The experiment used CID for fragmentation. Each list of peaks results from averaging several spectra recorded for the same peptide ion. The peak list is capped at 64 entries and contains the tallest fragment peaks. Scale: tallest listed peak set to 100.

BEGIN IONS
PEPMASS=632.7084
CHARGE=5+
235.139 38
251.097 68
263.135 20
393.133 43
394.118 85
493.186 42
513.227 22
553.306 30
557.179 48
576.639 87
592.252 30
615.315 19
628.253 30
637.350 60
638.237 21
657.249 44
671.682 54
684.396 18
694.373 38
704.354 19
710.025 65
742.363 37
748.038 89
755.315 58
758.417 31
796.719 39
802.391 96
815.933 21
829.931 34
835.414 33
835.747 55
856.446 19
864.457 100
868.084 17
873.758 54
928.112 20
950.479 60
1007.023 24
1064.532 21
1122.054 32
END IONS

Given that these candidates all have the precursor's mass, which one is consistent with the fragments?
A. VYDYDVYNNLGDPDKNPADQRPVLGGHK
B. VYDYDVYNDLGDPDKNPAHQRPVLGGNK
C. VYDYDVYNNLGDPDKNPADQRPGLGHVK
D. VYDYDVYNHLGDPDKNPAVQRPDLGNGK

Choose B, VYDYDVYNDLGDPDKNPAHQRPVLGGNK. b and y ions matched to peaks: 10 for A, 20 for B, 10 for C and 10 for D.

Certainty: 0.99
Identified fragments: 864.457 y16^2+, 802.391 y22^3+, 748.038 y21^3+, 576.639 y16^3+, 394.118 DYD internal, 710.025 y20^3+, 950.479 y18^2+, 637.350 y12^2+, 755.315 b6, 835.747 y23^3+ isotope, 873.758 y24^3+, 671.682 y19^3+, 557.179 YDYD internal, 393.133 YND internal, 493.186 DYDV internal, 694.373 y13^2+, 235.139 a2, 835.414 y23^3+, 758.417 y14^2+, 553.306 y10^2+, 1007.023 y19^2+, 815.933 y15^2+, 638.237 b5-H2O, 1064.532 y20^2+, 263.135 b2, 928.112 y25^3+, 684.396 y7